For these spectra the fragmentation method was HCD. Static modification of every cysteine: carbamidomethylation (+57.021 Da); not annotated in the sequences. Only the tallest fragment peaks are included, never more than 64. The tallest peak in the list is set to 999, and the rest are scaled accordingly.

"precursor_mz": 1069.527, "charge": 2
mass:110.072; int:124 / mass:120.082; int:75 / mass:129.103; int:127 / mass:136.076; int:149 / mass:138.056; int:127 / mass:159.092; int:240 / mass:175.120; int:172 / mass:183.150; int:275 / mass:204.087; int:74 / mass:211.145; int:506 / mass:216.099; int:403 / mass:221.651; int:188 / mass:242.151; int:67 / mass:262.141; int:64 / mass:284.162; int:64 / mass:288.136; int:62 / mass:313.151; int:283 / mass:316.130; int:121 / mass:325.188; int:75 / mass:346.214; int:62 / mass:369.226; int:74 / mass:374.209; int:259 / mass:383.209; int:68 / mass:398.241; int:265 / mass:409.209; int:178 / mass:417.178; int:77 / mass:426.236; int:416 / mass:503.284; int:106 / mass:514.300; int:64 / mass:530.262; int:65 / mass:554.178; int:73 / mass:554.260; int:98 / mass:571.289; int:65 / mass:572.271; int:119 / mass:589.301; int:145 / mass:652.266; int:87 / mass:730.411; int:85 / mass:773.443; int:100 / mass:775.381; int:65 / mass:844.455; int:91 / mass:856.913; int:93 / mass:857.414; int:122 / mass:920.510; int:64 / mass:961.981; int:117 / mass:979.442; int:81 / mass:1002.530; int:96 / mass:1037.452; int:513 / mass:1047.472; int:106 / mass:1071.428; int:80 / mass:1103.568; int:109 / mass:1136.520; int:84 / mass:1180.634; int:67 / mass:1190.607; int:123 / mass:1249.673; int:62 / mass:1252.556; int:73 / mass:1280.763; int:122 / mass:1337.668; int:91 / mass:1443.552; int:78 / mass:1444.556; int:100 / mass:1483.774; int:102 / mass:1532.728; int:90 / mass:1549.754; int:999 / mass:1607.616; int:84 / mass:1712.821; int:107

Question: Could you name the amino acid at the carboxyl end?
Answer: Lysine, K.

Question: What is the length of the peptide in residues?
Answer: Residue count: 19.

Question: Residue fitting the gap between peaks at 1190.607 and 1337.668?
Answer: Here the gap is 147.061, a match for phenylalanine (F) with its residue mass of 147.068.

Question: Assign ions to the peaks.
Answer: y2 = 262.141, y4 = 503.284, y6 = 730.411, y7 = 844.455, y9 = 1002.530, y10 = 1103.568, y11 = 1190.607, y12 = 1337.668, y14 = 1549.754, y14²⁺ = 775.381, y15 = 1712.821, y15²⁺ = 856.913, y17²⁺ = 961.981, b2 = 216.099, b3 = 313.151, b4 = 426.236, b5 = 589.301, b10 = 1136.520, y1-H2O = 129.103, y14-NH3 = 1532.728, b4-NH3 = 409.209, b5-H2O = 571.289, b5-NH3 = 572.271, a4 = 398.241, PL-CO internal = 183.150, PL internal = 211.145, IQ internal = 242.151, NPL internal = 325.188, PLY internal = 374.209, imm(F) = 120.082, imm(Y) = 136.076, y15²⁺ isotope = 857.414

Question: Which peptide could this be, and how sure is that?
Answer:
1. TNPLYPDFSTSANNIQIDK (prob. 99%)

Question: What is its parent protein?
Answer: N-acetylgalactosamine kinase (GALK2, Q01415), residues 84 to 102.

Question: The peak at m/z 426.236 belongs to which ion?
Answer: The peak at m/z 426.236 is assigned to b4, which represents the first 4 residues (TNPL), charge 1+.

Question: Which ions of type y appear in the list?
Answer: y2, y4, y6, y7, y9, y10, y11, y12, y14, y15 and y17.

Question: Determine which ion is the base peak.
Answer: Ion y14 is the peak at m/z 1549.754: the last 14 residues (PDFSTSANNIQIDK), charge 1+.